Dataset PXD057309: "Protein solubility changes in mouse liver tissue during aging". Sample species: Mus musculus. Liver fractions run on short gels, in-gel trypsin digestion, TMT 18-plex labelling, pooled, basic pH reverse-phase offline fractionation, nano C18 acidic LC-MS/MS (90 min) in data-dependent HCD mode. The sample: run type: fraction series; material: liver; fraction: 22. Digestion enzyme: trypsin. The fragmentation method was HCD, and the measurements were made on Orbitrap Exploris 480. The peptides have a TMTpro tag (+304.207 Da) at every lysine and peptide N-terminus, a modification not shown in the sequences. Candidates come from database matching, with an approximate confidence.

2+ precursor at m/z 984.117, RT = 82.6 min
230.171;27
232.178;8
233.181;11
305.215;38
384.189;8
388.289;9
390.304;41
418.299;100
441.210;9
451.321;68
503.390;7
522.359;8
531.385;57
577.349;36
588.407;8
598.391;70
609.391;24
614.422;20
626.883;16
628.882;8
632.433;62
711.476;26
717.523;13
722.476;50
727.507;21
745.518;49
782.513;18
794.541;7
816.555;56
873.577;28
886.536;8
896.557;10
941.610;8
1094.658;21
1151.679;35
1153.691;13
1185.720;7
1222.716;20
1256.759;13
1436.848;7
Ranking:
* IITLAGPTNAIFK: near certain, 99%
Mods: only the fixed ones; Elemental formula: C80[13C]14H157N17[15N]4O23; Intensity explained: 76%; Bonds covered: 11 of 12; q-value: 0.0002; Source protein: Poly(rC)-binding protein 2 (Pcbp2, Q61990); Measured neutral mass: 1966.219 Da
Peak assignments: 305.215 whole tag; 384.189 internal PTNA; 390.304 a1; 418.299 b1; 451.321 y1; 503.390 a2; 531.385 b2; 598.391 y2; 614.422 b3-H2O; 632.433 b3; 711.476 y3; 717.523 a4; 727.507 b4-H2O; 745.518 b4; 782.513 y4; 816.555 b5; 873.577 b6; 896.557 y5; 1094.658 y7; 1151.679 y8; 1185.720 b9; 1222.716 y9; 1256.759 b10; 1436.848 y11